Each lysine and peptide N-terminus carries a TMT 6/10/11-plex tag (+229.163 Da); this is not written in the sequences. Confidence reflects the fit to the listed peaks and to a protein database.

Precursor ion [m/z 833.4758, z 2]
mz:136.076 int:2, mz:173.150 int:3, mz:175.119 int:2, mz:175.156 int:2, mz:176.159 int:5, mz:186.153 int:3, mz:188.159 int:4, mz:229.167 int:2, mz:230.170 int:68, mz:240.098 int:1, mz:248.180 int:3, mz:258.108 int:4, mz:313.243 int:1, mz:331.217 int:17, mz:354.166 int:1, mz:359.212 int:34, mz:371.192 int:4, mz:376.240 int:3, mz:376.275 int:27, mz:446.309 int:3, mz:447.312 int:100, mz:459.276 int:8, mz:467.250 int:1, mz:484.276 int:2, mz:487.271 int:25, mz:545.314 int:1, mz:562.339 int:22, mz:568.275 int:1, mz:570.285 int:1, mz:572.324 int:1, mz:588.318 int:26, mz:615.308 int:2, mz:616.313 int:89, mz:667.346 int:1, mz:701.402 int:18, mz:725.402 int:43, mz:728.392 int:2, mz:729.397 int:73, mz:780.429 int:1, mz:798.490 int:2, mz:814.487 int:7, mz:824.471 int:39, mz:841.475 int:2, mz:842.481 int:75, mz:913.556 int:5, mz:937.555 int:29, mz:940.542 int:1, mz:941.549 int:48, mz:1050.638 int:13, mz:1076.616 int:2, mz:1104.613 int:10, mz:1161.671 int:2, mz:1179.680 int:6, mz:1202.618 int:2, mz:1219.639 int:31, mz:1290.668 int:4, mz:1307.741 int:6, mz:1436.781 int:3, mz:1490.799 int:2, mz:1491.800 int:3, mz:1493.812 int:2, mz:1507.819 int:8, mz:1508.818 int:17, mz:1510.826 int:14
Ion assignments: 376.275: y1+, 447.312: y2+, 562.339: y3+, 725.402: y4+, 824.471: y5+, 937.555: y6+, 1050.638: y7+, 1179.680: y8+, 1307.741: y9+, 359.212: b1+, 487.271: b2+, 616.313: b3+, 729.397: b4+, 842.481: b5+, 941.549: b6+, 1104.613: b7+, 1219.639: b8+, 1290.668: b9+, 545.314: y3-NH3+, 1161.671: y8-H2O+, 1202.618: b8-NH3+, 331.217: a1+, 459.276: a2+, 588.318: a3+, 701.402: a4+, 814.487: a5+, 913.556: a6+, 1076.616: a7+, 240.098: int(QE-H2O), 258.108: int(QE), 371.192: int(QEI), 484.276: int(QEIL), 136.076: Y immonium, 230.170: whole tag
Top hit: EQEILVYDAK
Confidence: firm, 99%
Not ruled out: none in contention
PTMs: only the fixed ones
Elemental formula: C70[13C]8H126N14[15N]2O23
Precursor mass error: -1.2 ppm
Bonds covered: 9 of 9
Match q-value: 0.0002
Protein: Protein hook (hook, Q24185)
Position in protein: 570-579
Order not shown by the fragments: none

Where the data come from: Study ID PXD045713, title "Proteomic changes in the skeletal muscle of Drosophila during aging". The sample was taken from Drosophila melanogaster. Sample conditions: run type: fraction series; strain: w1118; material: thorax (skeletal muscle), male; mixed conditions: age 1 week and 8 weeks; fraction: 5. Proteolytic enzyme: trypsin. The measurements used Orbitrap Fusion as the mass spectrometer and HCD for fragmentation.